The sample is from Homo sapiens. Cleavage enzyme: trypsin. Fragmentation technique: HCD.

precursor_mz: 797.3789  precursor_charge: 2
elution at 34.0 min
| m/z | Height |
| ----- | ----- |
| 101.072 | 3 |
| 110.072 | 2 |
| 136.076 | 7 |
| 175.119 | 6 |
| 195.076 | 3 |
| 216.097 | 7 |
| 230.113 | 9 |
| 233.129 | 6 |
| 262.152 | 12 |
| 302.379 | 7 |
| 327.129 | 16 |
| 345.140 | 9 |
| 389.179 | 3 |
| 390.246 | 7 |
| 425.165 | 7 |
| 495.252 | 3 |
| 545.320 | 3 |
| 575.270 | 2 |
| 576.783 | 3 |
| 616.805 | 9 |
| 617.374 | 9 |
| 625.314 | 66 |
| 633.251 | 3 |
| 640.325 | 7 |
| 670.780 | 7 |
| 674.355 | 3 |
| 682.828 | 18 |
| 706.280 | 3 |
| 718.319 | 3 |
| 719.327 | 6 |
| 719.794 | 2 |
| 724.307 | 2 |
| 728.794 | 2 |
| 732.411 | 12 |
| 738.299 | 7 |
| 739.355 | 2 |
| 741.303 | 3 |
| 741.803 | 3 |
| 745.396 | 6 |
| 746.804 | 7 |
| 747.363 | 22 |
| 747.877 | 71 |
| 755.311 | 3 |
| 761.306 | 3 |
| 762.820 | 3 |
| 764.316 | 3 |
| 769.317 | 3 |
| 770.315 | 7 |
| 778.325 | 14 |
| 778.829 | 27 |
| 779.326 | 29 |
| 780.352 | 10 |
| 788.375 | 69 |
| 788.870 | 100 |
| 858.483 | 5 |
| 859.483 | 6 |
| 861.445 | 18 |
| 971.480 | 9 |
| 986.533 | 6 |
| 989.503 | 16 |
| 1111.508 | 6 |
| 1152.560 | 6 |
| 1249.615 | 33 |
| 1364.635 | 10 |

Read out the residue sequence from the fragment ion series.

Neutral mass 1592.743 Da (precursor m/z 797.3789, 2+).

From the C-terminus, the y series, with water plus one proton (19.018) as its origin:
y1 175.119: +156.101 = R
y2 262.152: +87.033 = S
y3 390.246: +128.094 = K
y5 617.374: +227.128 = a gap (could be A + R, or L/I + N, or Q + V, in either order)
y6 732.411: +115.037 = D
y7 861.445: +129.034 = E
y8 989.503: +128.058 = Q
y9 1152.560: +163.057 = Y
y10 1249.615: +97.055 = P
y11 1364.635: +115.020 = D
MH+ exceeds the last y ion by 229.12, corresponding to a gap (could be Q + T, in either order)

Reading from the N-terminal end, the b series starts at a proton (1.007):
b2 230.113: +229.106 = a gap (could be Q + T, in either order)
b3 345.140: +115.027 = D

From these steps alone: [gap 229.106]DPYQED[gap 227.128]KSR.

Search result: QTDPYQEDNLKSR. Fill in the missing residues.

Gap 229.106 -> QT (229.106)
Gap 227.128 -> NL (227.127)
Its calculated mass is 1592.743 Da, and the precursor gives 1592.743.

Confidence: secure
Fragment ions:
175.119 → y(1)
262.152 → y(2)
390.246 → y(3)
617.374 → y(5)
732.411 → y(6)
861.445 → y(7)
989.503 → y(8)
495.252 → y(8)++
1152.560 → y(9)
576.783 → y(9)++
1249.615 → y(10)
625.314 → y(10)++
1364.635 → y(11)
682.828 → y(11)++
230.113 → b(2)
345.140 → b(3)
971.480 → y(8)-H2O
616.805 → y(10)-NH3++
327.129 → b(3)-H2O
425.165 → b(4)-NH3
101.072 → a(1)
788.375 → prec-H2O++
788.870 → prec-NH3++
389.179 → internal PYQ
633.251 → internal PYQED
136.076 → immonium Y